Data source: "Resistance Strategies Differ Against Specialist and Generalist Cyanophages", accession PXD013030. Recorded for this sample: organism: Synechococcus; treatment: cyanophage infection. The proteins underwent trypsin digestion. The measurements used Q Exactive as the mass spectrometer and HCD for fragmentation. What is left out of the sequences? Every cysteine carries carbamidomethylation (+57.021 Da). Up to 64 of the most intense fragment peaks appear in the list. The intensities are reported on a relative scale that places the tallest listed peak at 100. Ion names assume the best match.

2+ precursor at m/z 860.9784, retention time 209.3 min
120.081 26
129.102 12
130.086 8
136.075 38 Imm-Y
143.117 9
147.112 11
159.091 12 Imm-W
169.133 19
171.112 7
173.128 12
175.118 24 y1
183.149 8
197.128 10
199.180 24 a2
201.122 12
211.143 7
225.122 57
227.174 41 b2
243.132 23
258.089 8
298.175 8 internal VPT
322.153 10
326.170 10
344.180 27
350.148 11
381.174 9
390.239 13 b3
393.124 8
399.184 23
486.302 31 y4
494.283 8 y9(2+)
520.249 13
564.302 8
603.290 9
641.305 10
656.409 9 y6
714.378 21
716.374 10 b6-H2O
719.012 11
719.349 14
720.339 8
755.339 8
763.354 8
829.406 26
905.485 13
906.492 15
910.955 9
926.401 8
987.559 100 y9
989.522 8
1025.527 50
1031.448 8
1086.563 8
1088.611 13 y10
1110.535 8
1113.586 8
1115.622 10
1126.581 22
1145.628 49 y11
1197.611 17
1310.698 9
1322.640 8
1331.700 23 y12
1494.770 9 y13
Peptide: ILYWGTPAYAVPTLR
Reliability: 90%
Modified residues: none; Chemical formula: C84H125N19O20; Error: +4.3 ppm; Share of listed intensity explained: 38%; Bonds covered: 8 of 14; Order taken from the database: P7-Y9, A10-V11, P12-L14